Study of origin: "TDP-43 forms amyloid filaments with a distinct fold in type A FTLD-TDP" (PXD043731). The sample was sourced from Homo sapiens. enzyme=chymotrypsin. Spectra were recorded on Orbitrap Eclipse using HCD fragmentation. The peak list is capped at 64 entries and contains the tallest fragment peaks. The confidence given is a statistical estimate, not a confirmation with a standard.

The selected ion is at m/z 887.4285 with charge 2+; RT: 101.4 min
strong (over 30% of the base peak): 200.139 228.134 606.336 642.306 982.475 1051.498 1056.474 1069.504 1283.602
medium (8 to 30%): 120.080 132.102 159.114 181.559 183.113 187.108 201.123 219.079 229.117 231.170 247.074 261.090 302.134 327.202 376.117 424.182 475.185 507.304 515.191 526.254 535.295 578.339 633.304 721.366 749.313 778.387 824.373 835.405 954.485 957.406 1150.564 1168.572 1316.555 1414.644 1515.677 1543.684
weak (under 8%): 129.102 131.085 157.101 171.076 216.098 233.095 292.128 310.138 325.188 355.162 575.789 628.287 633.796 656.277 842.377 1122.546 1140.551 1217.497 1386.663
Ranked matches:
1. NLVAHAN[Deamidated]GGFSVDMEVL (99%)
Mods: deamidation on N7
Molecular formula: C77H120N20O26S
Mass error: +1.2 ppm
Matched intensity: 78%
Protein match: Synapsin-1 (SYN1, P17600)
Position in protein: 152-168
Neutral mass: 1772.842 Da
Order not fixed by the main ion series: N1-L2, A4-H5
Labelled peaks: 120.080 -> imm. F, 132.102 -> y1, 159.114 -> internal SV-CO, 187.108 -> internal SV, 200.139 -> a2, 201.123 -> internal EV-CO, 219.079 -> internal DM-CO, 228.134 -> b2, 229.117 -> internal EV, 231.170 -> y2, 233.095 -> internal ME-CO, 247.074 -> internal DM, 261.090 -> internal ME, 292.128 -> internal GFS, 302.134 -> internal SVD, 327.202 -> b3, 376.117 -> internal DME, 475.185 -> internal VDME, 507.304 -> a5, 526.254 -> b11-H2O++, 535.295 -> b5, 575.789 -> b12-H2O++, 578.339 -> a6, 606.336 -> b6, 633.304 -> b13-H2O++, 633.796 -> b13-NH3++, 642.306 -> b13++, 721.366 -> b7, 778.387 -> b8, 835.405 -> b9, 954.485 -> a10, 982.475 -> b10, 1051.498 -> b11-H2O, 1069.504 -> b11, 1150.564 -> b12-H2O, 1168.572 -> b12, 1283.602 -> b13, 1414.644 -> b14, 1543.684 -> b15